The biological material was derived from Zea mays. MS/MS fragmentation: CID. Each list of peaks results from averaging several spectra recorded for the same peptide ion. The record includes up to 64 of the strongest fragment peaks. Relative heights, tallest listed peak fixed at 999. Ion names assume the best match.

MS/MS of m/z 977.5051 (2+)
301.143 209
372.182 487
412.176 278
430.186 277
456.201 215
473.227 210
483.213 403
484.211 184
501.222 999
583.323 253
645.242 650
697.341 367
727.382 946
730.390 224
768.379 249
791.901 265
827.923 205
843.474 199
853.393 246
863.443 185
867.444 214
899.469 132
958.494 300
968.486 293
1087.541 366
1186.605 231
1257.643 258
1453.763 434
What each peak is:
* 501.222 = b6
* 727.382 = y13^2
* 372.182 = b5
* 1453.763 = y13
* 483.213 = b6-H2O
* 697.341 = b8
* 1087.541 = y9
* 958.494 = y8
* 968.486 = p-H2O^2
* 791.901 = y14^2
* 1257.643 = y11
* 583.323 = y5
* 768.379 = b9
* 1186.605 = y10
* 730.390 = y6
* 867.444 = b10
* 473.227 = a6
* 301.143 = b4
* 843.474 = y7
* 484.211 = b6-H2O iso1
Rank 1: ASAAAEPVAVEDLFASLHR [high, 99%]
PTMs: none; Formula: C86H136N24O28; Calculated mass: 1952.9956 Da; Intensity explained: 76%; Bond coverage: 10 of 18